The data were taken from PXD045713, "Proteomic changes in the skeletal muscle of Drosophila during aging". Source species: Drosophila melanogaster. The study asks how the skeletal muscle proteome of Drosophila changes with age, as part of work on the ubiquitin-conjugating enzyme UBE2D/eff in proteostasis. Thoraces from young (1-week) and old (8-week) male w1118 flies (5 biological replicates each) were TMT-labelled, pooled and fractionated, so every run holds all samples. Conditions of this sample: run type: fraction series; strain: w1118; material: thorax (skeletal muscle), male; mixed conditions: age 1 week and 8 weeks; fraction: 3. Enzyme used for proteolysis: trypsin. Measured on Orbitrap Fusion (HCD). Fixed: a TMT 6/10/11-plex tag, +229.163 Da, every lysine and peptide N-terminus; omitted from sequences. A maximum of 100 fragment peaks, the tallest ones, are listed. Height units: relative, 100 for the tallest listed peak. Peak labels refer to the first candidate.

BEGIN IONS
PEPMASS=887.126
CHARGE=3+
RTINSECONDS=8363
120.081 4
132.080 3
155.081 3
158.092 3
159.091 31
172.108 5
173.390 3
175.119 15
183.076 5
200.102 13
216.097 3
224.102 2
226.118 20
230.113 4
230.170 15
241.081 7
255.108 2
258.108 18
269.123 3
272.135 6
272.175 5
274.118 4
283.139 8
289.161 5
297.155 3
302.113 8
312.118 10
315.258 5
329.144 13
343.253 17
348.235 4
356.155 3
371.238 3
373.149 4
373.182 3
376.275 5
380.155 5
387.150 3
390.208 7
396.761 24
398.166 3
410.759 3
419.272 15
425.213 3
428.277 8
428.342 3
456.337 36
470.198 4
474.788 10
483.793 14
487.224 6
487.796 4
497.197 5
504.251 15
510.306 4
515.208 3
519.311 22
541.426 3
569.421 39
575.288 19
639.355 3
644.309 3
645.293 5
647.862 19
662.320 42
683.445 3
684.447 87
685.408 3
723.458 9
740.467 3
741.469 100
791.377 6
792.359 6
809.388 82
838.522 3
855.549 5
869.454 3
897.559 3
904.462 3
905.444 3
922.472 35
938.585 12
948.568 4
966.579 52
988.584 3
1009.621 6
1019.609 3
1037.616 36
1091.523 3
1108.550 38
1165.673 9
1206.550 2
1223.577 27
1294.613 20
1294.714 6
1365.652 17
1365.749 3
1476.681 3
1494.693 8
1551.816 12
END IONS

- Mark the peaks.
  741.469: b5 | 684.447: b4 | 809.388: y7 | 966.579: b7 | 662.320: y6 | 569.421: b3 | 1108.550: y9 | 456.337: b2 | 1037.616: b8 | 922.472: y8 | 159.091: imm. W | 1223.577: y10 | 226.118: int(PQ) | 1294.613: y11 | 575.288: y5 | 258.108: int(QE) | 1365.652: y12 | 343.253: b1 | 504.251: y4 | 230.170: tag ion | 175.119: y1 | 329.144: int(AQE) | 200.102: int(QA) | 1551.816: b13 | 938.585: a7 | 1165.673: b9 | 723.458: b5-H2O | 1494.693: y13 | 283.139: int(GPQ) | 302.113: int(DW) | 390.208: y3 | 272.135: y2-NH3 | 792.359: y7-NH3 | 487.224: y4-NH3 | 1009.621: a8 | 1294.714: b10 | 791.377: y7-H2O | 315.258: a1 | 172.108: int(QA-CO) | 289.161: y2 | 645.293: y6-NH3 | 948.568: b7-H2O | 120.081: imm. F | 230.113: int(QE-CO) | 373.149: int(ADW) | 274.118: int(DW-CO) | 838.522: b6 | 216.097: int(NT) | 428.342: a2 | 905.444: y8-NH3 | 158.092: y1-NH3 | 398.166: int(DGPQ) | 155.081: int(GP) | 297.155: int(PQA) | 1019.609: b8-H2O | 644.309: y6-H2O | 1365.749: b11 | 1091.523: y9-NH3 | 904.462: y8-H2O | 425.213: int(PQAQ) | 387.150: int(EAAD) | 373.182: y3-NH3 | 541.426: a3 | 1476.681: y13-H2O | 1206.550: y10-NH3

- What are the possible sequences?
  LLLDGPQAQEAADWLFSANTNR [very strong]

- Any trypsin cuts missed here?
  Missed cleavages: none.

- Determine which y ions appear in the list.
  y1, y2, y3, y4, y5, y6, y7, y8, y9, y10, y11, y12 and y13.